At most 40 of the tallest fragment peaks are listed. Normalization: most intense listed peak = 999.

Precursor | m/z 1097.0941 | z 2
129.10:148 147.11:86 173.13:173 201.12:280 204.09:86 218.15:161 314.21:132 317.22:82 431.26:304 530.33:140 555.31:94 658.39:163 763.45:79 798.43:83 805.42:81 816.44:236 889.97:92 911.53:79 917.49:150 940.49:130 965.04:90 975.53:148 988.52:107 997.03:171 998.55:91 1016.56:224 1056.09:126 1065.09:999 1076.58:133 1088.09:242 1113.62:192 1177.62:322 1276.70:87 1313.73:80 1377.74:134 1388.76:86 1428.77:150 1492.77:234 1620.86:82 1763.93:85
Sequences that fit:
* TVLTGTKDTVTTGLM[+15.9949]GAVNVAK (99%)
Precursor mass error: +0.6 ppm | Intensity explained: 94% | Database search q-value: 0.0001 | Protein match: Perilipin-4 (PLIN4, Q96Q06) | Protein's organism: Homo sapiens | Observed mass: 2192.174 Da | Residues the ladder does not order: T1-V2, G5-T6, G13-L14, G16-A17
Peak labels: 129.10 -> y(1)-H2O | 147.11 -> y(1) | 173.13 -> a(2) | 201.12 -> b(2) | 218.15 -> y(2) | 314.21 -> b(3) | 317.22 -> y(3) | 431.26 -> y(4) | 530.33 -> y(5) | 555.31 -> b(6)-H2O | 658.39 -> y(7) | 798.43 -> b(8)-H2O | 805.42 -> y(8) | 816.44 -> b(8) | 889.97 -> y(18)^2+ | 911.53 -> y(10)-CH4SO | 917.49 -> b(9) | 940.49 -> y(19)^2+ | 965.04 -> y(20)-CH4SO^2+ | 975.53 -> y(10) | 988.52 -> b(20)^2+ | 997.03 -> y(20)^2+ | 998.55 -> b(10)-H2O | 1016.56 -> b(10) | 1065.09 -> precursor-CH4SO^2+ | 1076.58 -> y(11) | 1088.09 -> precursor-H2O^2+ | 1113.62 -> y(12)-CH4SO | 1177.62 -> y(12) | 1276.70 -> y(13) | 1313.73 -> y(14)-CH4SO | 1377.74 -> y(14) | 1388.76 -> b(14) | 1428.77 -> y(15)-CH4SO | 1492.77 -> y(15) | 1620.86 -> y(16)

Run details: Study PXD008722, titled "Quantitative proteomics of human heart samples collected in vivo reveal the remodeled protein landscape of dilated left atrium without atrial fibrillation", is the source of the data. The biological material was derived from Homo sapiens. Digestion of the proteins employed trypsin. The spectra come from Q Exactive, and fragmentation was by HCD.